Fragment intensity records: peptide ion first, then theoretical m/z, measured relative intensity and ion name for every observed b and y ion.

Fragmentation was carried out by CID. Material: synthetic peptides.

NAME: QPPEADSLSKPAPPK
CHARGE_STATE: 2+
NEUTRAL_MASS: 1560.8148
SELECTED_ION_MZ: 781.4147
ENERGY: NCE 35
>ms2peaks
226.1186: 2 "b(2)"
244.1656: 4 "y(2)"
323.1714: 4 "b(3)"
341.2183: 41 "y(3)"
412.2554: 1 "y(4)"
419.2633: 1 "y(8)²⁺"
462.7793: 2 "y(9)²⁺"
509.3082: 14 "y(5)"
520.2928: 3 "y(10)²⁺"
555.8113: 13 "y(11)²⁺"
575.7906: 2 "b(11)²⁺"
611.3091: 2 "b(12)²⁺"
620.3326: 8 "y(12)²⁺"
637.4032: 23 "y(6)"
638.2780: 16 "b(6)"
659.8355: 2 "b(13)²⁺"
668.8590: 100 "y(13)²⁺"
708.3619: 8 "b(14)²⁺"
717.3854: 19 "y(14)²⁺"
724.4352: 26 "y(7)"
725.3101: 4 "b(7)"
837.5193: 5 "y(8)"
838.3941: 3 "b(8)"
924.5513: 31 "y(9)"
925.4261: 11 "b(9)"
1039.5782: 10 "y(10)"
1053.5211: 5 "b(10)"
1110.6154: 5 "y(11)"
1150.5739: 1 "b(11)"
1221.6110: 5 "b(12)"
1239.6580: 1 "y(12)"
1318.6637: 1 "b(13)"
1336.7107: 22 "y(13)"
$$$$

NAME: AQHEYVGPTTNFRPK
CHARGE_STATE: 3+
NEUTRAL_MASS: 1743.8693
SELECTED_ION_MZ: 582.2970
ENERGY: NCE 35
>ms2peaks
200.1030: 4 "b(2)"
244.1656: 2 "y(2)"
331.1927: 1 "y(5)²⁺"
337.1619: 4 "b(3)"
381.7165: 4 "y(6)²⁺"
400.2667: 3 "y(3)"
441.7089: 2 "b(8)²⁺"
466.2045: 5 "b(4)"
480.7667: 9 "y(8)²⁺"
492.2327: 3 "b(9)²⁺"
509.2774: 27 "y(9)²⁺"
542.7565: 1 "b(10)²⁺"
547.3351: 11 "y(4)"
558.8116: 12 "y(10)²⁺"
629.2678: 5 "b(5)"
640.3433: 15 "y(11)²⁺"
661.3780: 12 "y(5)"
673.3122: 2 "b(12)²⁺"
704.8646: 26 "y(12)²⁺"
728.3362: 14 "b(6)"
751.3628: 9 "b(13)²⁺"
762.4257: 11 "y(6)"
773.3940: 100 "y(13)²⁺"
785.3577: 14 "b(7)"
863.4734: 4 "y(7)"
960.5261: 2 "y(8)"
983.4581: 2 "b(9)"
1017.5476: 3 "y(9)"
$$$$

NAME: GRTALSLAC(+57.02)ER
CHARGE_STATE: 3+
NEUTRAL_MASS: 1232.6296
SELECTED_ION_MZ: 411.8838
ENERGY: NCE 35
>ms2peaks
175.1190: 3 "y(1)"
232.5997: 10 "y(3)²⁺"
250.1530: 4 "b(5)²⁺"
268.1183: 36 "y(4)²⁺"
293.6690: 8 "b(6)²⁺"
304.1616: 10 "y(2)"
324.6603: 38 "y(5)²⁺"
350.2110: 82 "b(7)²⁺"
368.1763: 33 "y(6)²⁺"
385.7296: 71 "b(8)²⁺"
386.2146: 28 "b(4)"
424.7184: 1 "y(7)²⁺"
460.2369: 1 "y(8)²⁺"
464.1922: 84 "y(3)"
465.7449: 25 "b(9)²⁺"
499.2987: 18 "b(5)"
510.7608: 1 "y(9)²⁺"
530.2662: 5 "b(10)²⁺"
535.2293: 100 "y(4)"
586.3307: 24 "b(6)"
588.8113: 1 "y(10)²⁺"
648.3134: 9 "y(5)"
699.4148: 17 "b(7)"
735.3454: 3 "y(6)"
770.4519: 3 "b(8)"
$$$$

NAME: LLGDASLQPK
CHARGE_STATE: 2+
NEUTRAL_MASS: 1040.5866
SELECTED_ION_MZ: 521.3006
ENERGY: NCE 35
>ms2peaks
227.1754: 20 "b(2)"
244.1656: 9 "y(2)"
284.1969: 2 "b(3)"
372.2242: 4 "y(3)"
399.2238: 9 "b(4)"
464.7585: 6 "y(9)²⁺"
470.2609: 6 "b(5)"
485.3082: 5 "y(4)"
557.2930: 1 "b(6)"
572.3402: 12 "y(5)"
643.3774: 11 "y(6)"
670.3770: 4 "b(7)"
758.4043: 5 "y(7)"
798.4356: 13 "b(8)"
815.4258: 100 "y(8)"
928.5098: 3 "y(9)"
$$$$

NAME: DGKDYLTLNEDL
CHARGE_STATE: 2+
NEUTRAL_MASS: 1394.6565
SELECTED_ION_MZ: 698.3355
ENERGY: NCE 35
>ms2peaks
247.1288: 8 "y(2)"
301.1506: 3 "b(3)"
376.1714: 6 "y(3)"
397.1900: 1 "b(7)²⁺"
416.1776: 16 "b(4)"
453.7320: 3 "b(8)²⁺"
490.2144: 51 "y(4)"
510.7535: 5 "b(9)²⁺"
575.2748: 16 "b(10)²⁺"
579.2409: 26 "b(5)"
603.2985: 56 "y(5)"
612.3113: 5 "y(10)²⁺"
632.7882: 48 "b(11)²⁺"
640.8221: 6 "y(11)²⁺"
692.3250: 21 "b(6)"
704.3461: 9 "y(6)"
793.3727: 60 "b(7)"
817.4302: 27 "y(7)"
906.4567: 100 "b(8)"
980.4935: 9 "y(8)"
1020.4996: 26 "b(9)"
1095.5204: 6 "y(9)"
1149.5422: 26 "b(10)"
1264.5692: 7 "b(11)"
$$$$